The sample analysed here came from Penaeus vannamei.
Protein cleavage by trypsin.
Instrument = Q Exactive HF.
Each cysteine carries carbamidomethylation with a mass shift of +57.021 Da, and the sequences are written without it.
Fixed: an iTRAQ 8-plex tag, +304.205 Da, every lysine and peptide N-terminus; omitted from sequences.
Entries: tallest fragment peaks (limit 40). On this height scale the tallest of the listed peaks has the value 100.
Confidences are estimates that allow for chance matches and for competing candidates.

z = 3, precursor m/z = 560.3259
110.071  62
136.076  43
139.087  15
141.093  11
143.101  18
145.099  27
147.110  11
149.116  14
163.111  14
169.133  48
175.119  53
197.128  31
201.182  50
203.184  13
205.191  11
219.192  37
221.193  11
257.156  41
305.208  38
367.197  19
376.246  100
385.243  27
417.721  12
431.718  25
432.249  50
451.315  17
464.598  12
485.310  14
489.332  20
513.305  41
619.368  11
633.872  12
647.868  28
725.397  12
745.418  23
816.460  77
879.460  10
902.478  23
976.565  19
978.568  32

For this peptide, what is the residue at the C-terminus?
L/I, that is, leucine or isoleucine.

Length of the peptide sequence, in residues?
Peptide length = 10 residues.

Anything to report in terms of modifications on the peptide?
No.

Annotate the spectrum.
110.071 immonium H, 136.076 immonium Y, 257.156 b2++, 305.208 cleaved tag, 367.197 b4++, 376.246 b1, 385.243 y4, 431.718 b5++, 485.310 a2, 513.305 b2, 619.368 internal GEK, 647.868 b6++

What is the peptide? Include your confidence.
1. AHYGEKPVGL	0.95